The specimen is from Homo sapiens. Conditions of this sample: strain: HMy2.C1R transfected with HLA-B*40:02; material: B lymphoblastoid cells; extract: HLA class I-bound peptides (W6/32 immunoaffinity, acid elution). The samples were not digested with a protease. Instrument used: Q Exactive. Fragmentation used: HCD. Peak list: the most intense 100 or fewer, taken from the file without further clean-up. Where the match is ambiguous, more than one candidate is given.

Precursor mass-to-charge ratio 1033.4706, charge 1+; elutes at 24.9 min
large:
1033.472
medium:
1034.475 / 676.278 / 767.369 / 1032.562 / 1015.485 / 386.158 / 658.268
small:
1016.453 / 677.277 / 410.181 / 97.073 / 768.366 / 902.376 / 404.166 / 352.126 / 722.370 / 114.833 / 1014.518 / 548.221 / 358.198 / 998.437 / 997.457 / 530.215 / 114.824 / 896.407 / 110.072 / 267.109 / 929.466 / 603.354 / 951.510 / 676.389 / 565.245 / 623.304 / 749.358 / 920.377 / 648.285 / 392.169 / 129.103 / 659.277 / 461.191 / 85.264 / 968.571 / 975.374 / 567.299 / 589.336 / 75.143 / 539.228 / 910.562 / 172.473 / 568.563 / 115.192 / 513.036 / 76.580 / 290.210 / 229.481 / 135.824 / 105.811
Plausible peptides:
1. HEHGSQPEL 0.99
PTMs: none
Chemical formula: C43H64N14O16
Calculated monoisotopic mass: 1032.4625 Da
Explained intensity: 74%
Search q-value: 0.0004
Protein match: Gem-associated protein 5 (GEMIN5, Q8TEQ6)
Fragment ions: [(110.072, "H immonium"), (267.109, "b2"), (358.198, "y3"), (404.166, "b3"), (410.181, "HGSQ internal"), (461.191, "b4"), (530.215, "b5-H2O"), (548.221, "b5"), (648.285, "a6"), (658.268, "b6-H2O"), (659.277, "b6-H2O 13C"), (676.278, "b6"), (677.277, "b6 13C"), (749.358, "y7-H2O"), (767.369, "y7"), (768.366, "y7 13C"), (896.407, "y8"), (902.376, "b8"), (1016.453, "p-NH3"), (1033.472, "p"), (1034.475, "p 13C")]